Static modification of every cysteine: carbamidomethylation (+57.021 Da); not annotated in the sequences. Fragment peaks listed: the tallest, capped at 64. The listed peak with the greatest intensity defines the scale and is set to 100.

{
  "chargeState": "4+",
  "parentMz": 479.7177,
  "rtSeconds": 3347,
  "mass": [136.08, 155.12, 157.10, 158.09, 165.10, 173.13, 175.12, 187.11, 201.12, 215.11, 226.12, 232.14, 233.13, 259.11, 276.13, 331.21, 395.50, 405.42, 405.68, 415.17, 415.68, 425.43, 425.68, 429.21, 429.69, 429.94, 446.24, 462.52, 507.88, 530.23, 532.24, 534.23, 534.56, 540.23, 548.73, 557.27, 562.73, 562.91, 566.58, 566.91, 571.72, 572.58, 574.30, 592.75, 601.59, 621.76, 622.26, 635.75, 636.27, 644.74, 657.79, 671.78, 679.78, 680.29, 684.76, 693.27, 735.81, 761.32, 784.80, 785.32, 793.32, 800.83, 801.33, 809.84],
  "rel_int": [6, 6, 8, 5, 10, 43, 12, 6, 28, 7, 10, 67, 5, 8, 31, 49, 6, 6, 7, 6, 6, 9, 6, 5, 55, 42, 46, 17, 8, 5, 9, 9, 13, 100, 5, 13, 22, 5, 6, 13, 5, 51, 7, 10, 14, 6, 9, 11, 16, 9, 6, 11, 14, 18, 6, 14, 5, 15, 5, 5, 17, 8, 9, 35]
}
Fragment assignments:
m/z 175.12: y_1 +R
m/z 232.14: y_2 +G
m/z 331.21: y_3 +V
m/z 446.24: y_4 +D
m/z 574.30: y_5 +Q
m/z 592.75: y_10 2+
m/z 636.27: y_11 2+ +S
m/z 679.78: y_12 2+ +S
m/z 761.32: y_13 2+ +Y
m/z 809.84: y_14 2+ +P
m/z 405.42: y_14 4+
m/z 429.69: y_15 4+ +P
m/z 201.12: b_2 +LS
m/z 158.09: y_1-NH3
m/z 215.11: y_2-NH3
m/z 429.21: y_4-NH3
m/z 557.27: y_5-NH3
m/z 800.83: y_14-H2O 2+
m/z 801.33: y_14-NH3 2+
m/z 173.13: a_2
m/z 532.24: PPYSS internal
m/z 136.08: immonium Y
m/z 405.68: y_14 4+ 13C
m/z 429.94: y_15 4+ 13C
Best hit: LSPPYSSPQEFAQDVGR with a calcium ion in place of two protons (+37.947 Da) (unlocalised), highly likely, 90%
Measured neutral mass: 1914.842 Da

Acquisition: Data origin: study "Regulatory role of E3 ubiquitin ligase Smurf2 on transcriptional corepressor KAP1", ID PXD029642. Taxon: Homo sapiens. Experimental condition: strain: HEK293T; material: cells; genotype: FLAG-KAP1 overexpression. Proteins were digested with trypsin. For these measurements the instrument was Q Exactive and fragmentation was done by HCD.